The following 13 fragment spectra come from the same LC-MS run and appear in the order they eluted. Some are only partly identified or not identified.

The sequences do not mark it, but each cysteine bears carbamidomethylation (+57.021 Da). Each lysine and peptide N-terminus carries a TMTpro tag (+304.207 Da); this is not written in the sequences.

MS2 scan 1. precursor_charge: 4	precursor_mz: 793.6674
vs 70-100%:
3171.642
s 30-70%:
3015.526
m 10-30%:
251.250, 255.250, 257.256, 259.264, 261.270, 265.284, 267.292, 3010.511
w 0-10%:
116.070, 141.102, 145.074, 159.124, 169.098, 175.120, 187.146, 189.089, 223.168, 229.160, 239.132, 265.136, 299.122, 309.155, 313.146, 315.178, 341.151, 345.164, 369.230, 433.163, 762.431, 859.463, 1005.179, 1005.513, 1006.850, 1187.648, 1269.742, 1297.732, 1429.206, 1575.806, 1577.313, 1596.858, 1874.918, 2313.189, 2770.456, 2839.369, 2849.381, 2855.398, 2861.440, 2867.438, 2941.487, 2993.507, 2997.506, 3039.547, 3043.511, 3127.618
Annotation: y1+ +R 175.12, y8+ 859.46, y11+ +ATR 1187.65, y15+ 1575.81, y18+ +PSD 1874.92, b9+ 1297.73, b12+ +PSD 1596.86, b19+ 2313.19, a9+ 1269.74, precursor+ 3171.64
Hits:
1. GSSGGSGAKPSDTASEATRPATSTLNR [60%]
2. something unlisted [40%]

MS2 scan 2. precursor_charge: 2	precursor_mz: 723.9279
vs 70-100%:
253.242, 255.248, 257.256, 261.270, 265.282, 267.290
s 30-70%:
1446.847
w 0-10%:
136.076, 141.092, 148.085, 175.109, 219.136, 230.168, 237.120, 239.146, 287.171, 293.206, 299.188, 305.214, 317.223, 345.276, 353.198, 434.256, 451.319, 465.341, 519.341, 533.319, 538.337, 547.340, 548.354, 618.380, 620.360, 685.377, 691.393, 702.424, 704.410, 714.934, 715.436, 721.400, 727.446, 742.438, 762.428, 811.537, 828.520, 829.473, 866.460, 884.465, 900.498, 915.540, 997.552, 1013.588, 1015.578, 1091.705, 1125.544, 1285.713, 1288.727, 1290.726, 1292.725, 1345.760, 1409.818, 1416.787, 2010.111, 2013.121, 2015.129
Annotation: y1+ +K 451.32, y4+ +GFS 742.44, y5+ +S 829.47, y6+ +A 900.50, y7+ +I 1013.59, b1+ +E 434.26, b2+ +I 547.34, b3+ +A 618.38, b5+ +SG 762.43, a2+ 519.34, precursor+ 1446.85, whole tag 305.21
Hits:
1. EIASGFSK [90%]
Matched intensity: 11%
Cleavages seen: 6 of 7
Further peaks fit a co-eluting peptide: EVSTYIK/2 at m/z 724.43, with b3+ 620.36, b4+ 721.40, b5+ 884.47, y5+ 915.54, b6+ 997.55

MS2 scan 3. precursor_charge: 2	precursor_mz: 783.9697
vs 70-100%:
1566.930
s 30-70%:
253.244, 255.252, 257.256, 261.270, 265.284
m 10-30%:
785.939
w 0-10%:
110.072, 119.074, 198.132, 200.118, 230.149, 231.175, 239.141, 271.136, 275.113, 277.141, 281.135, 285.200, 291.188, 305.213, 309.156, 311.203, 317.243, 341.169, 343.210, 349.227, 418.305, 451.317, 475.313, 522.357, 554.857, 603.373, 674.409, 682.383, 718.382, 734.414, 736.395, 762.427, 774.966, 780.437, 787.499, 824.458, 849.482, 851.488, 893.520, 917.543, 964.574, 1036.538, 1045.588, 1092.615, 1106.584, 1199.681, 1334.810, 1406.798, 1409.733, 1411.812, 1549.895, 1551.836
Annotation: y1+ +K 451.32, y2+ +A 522.36, y4+ +EE 780.44, y5+ +L 893.52, y6+ +A 964.57, y7+ +Q 1092.62, b2+ +GL 475.31, b3+ +Q 603.37, b4+ +A 674.41, b5+ +L 787.50, b7+ +EE 1045.59, y4-H2O+ 762.43, precursor-H2O++ 774.97, precursor+ 1566.93, whole tag 305.21
Hits:
1. GLQALEEAK [90%]
Matched intensity: 27%
Cleavages seen: 6 of 8

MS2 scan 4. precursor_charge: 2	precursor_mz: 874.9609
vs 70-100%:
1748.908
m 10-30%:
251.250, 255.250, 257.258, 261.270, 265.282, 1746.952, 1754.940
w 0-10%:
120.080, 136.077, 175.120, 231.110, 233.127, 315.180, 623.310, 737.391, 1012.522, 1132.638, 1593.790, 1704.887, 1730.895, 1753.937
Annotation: y1+ +R 175.12, y6+ 737.39, b7+ 1012.52, precursor+ 1748.91, immonium F 120.08, immonium Y 136.08
Hits:
1. TLSFGSDLNYATR [60%]
2. something unlisted [40%]

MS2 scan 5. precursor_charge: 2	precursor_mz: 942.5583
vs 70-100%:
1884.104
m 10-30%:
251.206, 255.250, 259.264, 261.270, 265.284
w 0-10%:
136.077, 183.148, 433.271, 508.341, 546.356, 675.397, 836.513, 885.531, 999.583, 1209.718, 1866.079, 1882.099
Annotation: y2+ +GK 508.34, y5+ +TNL 836.51, y6+ +Y 999.58, y8+ +PI 1209.72, b1+ +Q 433.27, b2+ +L 546.36, b3+ +E 675.40, b5+ +PI 885.53, precursor+ 1884.10, immonium Y 136.08
Hits:
1. QLEPIYTNLGK [90%]
Matched intensity: 56%
Cleavages seen: 6 of 10

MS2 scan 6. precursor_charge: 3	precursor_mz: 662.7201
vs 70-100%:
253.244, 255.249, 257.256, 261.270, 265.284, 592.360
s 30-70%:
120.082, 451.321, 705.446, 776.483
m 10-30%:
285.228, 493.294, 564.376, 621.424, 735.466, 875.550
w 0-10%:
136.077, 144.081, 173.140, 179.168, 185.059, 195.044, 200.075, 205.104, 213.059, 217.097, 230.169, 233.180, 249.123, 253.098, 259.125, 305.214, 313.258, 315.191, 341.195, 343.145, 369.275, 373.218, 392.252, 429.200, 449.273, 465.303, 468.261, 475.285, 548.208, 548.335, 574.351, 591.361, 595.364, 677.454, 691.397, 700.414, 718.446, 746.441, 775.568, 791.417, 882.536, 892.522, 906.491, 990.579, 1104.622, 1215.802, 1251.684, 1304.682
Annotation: y1+ +K 451.32, y3+ +GI 621.42, y4+ +N 735.47, y5+ +F 882.54, b2+ +ST 493.29, b3+ +V 592.36, b4+ +L 705.45, b5+ +A 776.48, b6+ +V 875.55, b7+ +D 990.58, b8+ +N 1104.62, b9+ +F 1251.68, y4-NH3+ 718.45, b2-H2O+ 475.29, b3-H2O+ 574.35, a2+ 465.30, a4+ 677.45, immonium F 120.08, whole tag 305.21
Hits:
1. STVLAVDNFNGIK [99%]
Matched intensity: 39%
Cleavages seen: 10 of 12

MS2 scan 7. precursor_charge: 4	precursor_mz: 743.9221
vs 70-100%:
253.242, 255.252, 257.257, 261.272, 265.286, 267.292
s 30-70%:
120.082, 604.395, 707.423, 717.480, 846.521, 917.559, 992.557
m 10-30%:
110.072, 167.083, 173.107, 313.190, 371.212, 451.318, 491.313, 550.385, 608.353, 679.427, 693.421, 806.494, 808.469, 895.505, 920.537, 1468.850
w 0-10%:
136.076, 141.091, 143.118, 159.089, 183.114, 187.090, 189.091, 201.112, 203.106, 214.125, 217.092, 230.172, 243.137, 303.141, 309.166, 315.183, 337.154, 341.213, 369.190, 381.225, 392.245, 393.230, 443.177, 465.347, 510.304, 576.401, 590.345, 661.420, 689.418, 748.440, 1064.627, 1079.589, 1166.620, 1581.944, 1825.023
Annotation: y1+ +K 451.32, y3+ +NQ 693.42, y11+ 1468.85, y12+ +L 1581.94, y15+ +GDA 1825.02, b3+ +TTT 608.35, b4+ +V 707.42, b5+ +V 806.49, b6+ +N 920.54, b3-H2O+ 590.35, b4-H2O+ 689.42, a4+ 679.43, immonium H 110.07
Hits:
1. TTTVVNVEGDALGAGILNHLNQK [90%]
Matched intensity: 15%
Cleavages seen: 9 of 22

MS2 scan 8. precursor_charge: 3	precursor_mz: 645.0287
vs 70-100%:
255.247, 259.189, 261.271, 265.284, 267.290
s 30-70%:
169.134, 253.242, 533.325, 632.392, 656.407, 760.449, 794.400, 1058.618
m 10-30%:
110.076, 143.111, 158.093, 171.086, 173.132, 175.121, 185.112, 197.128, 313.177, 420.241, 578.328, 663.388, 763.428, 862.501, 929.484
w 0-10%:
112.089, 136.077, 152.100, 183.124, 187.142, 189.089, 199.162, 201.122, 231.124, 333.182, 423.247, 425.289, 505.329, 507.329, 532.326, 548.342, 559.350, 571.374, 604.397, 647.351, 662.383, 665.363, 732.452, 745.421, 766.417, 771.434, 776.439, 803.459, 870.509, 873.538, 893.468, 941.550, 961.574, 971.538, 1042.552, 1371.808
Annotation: y1+ +R 175.12, y5+ 559.35, y6+ +P 656.41, y7+ +D 771.43, y8+ +V 870.51, y9+ +A 941.55, b2+ +CL 578.33, b3+ +S 665.36, b4+ +E 794.40, b5+ +V 893.47, y1-NH3+ 158.09, b3-H2O+ 647.35
Hits:
1. CLSEVVAVDPSILAR [90%]
Matched intensity: 12%
Cleavages seen: 10 of 14
Protein's organism: Cricetulus griseus
Further peaks fit a co-eluting peptide: DLVQLPVVTSSTIVR/3 at m/z 644.39, with b2+ 533.33, b3+ 632.39, y6+ 662.38, b4+ 760.45, y7+ 763.43, y8+ 862.50, b5+ 873.54, y10+ 1058.62

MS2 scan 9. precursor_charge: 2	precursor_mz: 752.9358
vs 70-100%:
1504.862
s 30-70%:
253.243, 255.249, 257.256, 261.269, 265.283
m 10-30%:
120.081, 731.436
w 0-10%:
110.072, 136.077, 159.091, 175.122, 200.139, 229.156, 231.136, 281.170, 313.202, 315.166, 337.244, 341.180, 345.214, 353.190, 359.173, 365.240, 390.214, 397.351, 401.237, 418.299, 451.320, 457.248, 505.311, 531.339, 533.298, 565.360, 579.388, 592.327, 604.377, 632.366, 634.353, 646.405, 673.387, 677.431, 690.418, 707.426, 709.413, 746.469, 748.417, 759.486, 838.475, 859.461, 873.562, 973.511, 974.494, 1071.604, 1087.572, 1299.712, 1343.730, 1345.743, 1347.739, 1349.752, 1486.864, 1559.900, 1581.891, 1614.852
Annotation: y1+ +R 175.12, y4+ +GSA 390.21, y8+ 859.46, y9+ +D 974.49, y10+ +L 1087.57, b1+ +L 418.30, b3+ +LD 646.41, b4+ +L 759.49, precursor+ 1504.86
Hits:
1. LLDLLNEGSAR [90%]
Matched intensity: 25%
Cleavages seen: 6 of 10

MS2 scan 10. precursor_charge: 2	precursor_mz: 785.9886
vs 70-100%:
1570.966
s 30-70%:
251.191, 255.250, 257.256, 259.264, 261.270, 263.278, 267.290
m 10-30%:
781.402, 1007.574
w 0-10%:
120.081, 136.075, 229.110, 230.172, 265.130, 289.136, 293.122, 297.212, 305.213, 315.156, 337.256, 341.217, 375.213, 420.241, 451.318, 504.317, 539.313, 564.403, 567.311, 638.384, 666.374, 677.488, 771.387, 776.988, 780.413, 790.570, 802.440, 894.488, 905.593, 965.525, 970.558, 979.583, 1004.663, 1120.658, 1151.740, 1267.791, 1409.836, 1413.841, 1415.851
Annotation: y1+ +K 451.32, y2+ +I 564.40, y3+ +I 677.49, y4+ +L 790.57, y5+ +D 905.59, y6+ +V 1004.66, y7+ +F 1151.74, b1+ +D 420.24, b2+ +F 567.31, b3+ +V 666.37, b4+ +D 781.40, b5+ +L 894.49, b6+ +I 1007.57, b7+ +I 1120.66, a2+ 539.31, a3+ 638.38, a6+ 979.58, precursor-H2O++ 776.99, precursor+ 1570.97, immonium F 120.08, whole tag 305.21
Hits:
1. DFVDLIIK [90%]
Matched intensity: 31%
Cleavages seen: 7 of 7
Protein's organism: Cricetulus griseus

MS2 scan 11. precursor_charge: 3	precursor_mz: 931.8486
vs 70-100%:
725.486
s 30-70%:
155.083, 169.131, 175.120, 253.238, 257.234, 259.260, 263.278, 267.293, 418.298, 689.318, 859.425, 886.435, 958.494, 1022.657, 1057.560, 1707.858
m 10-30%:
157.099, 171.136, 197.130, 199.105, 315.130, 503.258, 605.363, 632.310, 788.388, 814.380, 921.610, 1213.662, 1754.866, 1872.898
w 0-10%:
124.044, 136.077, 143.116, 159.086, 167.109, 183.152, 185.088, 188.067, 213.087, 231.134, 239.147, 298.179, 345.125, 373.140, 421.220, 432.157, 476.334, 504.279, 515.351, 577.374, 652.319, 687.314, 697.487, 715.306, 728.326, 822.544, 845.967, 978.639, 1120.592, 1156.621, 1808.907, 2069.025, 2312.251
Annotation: y1+ +R 175.12, y5+ 503.26, y7+ +GE 689.32, y8+ +V 788.39, y9+ +A 859.43, y10+ +V 958.49, y11+ +V 1057.56, y12+ +V 1156.62, y13+ +G 1213.66, y19++ 886.44, y20+ +T 1872.90, y22+ +PV 2069.03, b1+ +L 418.30, b2+ +P 515.35, b4+ +PL 725.49, b5+ +P 822.54, b6+ +V 921.61, b7+ +T 1022.66, y19-CH4SO+ 1707.86, y20-CH4SO+ 1808.91, internal PG 155.08, internal PV 197.13, internal EGAG 315.13, internal PPLPVT 605.36
Hits:
1. LPPLPVTPGM[+15.9949]EGAGVVVAVGEGVGDR [98%]
Matched intensity: 58%
Cleavages seen: 15 of 25
Protein's organism: Cricetulus griseus

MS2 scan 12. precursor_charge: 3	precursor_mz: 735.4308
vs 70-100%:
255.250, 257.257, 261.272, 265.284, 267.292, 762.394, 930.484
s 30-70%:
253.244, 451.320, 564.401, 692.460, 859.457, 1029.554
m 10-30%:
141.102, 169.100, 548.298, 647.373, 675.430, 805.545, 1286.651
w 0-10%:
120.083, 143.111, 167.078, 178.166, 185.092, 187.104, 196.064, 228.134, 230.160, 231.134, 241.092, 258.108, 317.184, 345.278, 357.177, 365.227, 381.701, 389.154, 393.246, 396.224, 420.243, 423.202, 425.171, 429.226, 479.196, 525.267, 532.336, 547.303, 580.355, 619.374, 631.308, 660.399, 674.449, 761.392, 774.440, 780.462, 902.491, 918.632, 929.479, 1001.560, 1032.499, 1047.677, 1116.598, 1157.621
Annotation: y1+ +K 451.32, y2+ +L 564.40, y3+ +Q 692.46, y4+ +L 805.55, y5+ +L 918.63, y6+ +E 1047.68, b1+ +D 420.24, b2+ +Q 548.30, b3+ +V 647.37, b4+ +D 762.39, b5+ +P 859.46, b6+ +A 930.48, b7+ +V 1029.55, b8+ +Q 1157.62, b9+ +E 1286.65, y3-H2O+ 674.45, y3-NH3+ 675.43, a3+ 619.37, a6+ 902.49, a7+ 1001.56, internal QV 228.13, internal QE 258.11, internal VQE 357.18, internal PAVQ 396.22, internal PAVQE 525.27
Hits:
1. DQVDPAVQELLQLK [99%]
Matched intensity: 43%
Cleavages seen: 13 of 13

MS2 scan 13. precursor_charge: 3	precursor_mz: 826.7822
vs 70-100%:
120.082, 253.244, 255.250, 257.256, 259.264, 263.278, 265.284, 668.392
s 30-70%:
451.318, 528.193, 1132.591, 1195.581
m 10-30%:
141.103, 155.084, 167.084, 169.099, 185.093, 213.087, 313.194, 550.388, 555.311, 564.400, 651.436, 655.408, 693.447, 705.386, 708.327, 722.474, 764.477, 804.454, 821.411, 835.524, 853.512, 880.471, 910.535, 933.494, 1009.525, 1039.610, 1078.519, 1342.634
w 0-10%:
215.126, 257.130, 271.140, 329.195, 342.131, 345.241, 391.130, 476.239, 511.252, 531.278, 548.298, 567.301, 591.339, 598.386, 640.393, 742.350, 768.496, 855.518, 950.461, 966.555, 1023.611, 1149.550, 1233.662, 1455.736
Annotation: y1+ +K 451.32, y2+ +V 550.39, y3+ +T 651.44, y4+ +A 722.47, y5+ +M 853.51, y6+ +G 910.54, y7+ +L 1023.61, b2+ +SY 555.31, b3+ +I 668.39, b5+ +PD 880.47, b6+ +E 1009.53, b8+ +AD 1195.58, b9+ +F 1342.63, b10+ +L 1455.74, a3+ 640.39, internal PDE 342.13, internal PDEAD 528.19, immonium F 120.08
Hits:
1. SYIPDEADFLLGMATVK [99%]
Matched intensity: 31%
Cleavages seen: 13 of 16
Protein's organism: Cricetulus griseus
Further peaks fit a co-eluting peptide: NATNVEQAFMTMAAEIK/3 at m/z 826.44, with y2+ 564.40, b3+ 591.34, y3+ 693.45, b4+ 705.39, b5+ 804.45, y5+ 835.52, b6+ 933.49, y6+ 966.56, b8+ 1132.59

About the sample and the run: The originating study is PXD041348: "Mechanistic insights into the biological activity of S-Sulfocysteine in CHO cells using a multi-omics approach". The sample was obtained from Cricetulus griseus. The study examines how S-sulfocysteine, a cysteine derivative used in feeds, is taken up and metabolized by antibody-producing CHO-K1 GS cells during a fed-batch process. Cells fed cysteine or S-sulfocysteine were sampled over culture days for metabolomics and TMT-based proteomics. These runs are high-pH fractions of one TMT-multiplexed day-10 proteome sample. Recorded for this sample: run type: fraction series; strain: CHO-K1 GS; material: cells; extract: tryptic peptides, high pH reversed-phase fraction; fraction: fraction 3. The sample was digested using trypsin. The instrument used was timsTOF Pro.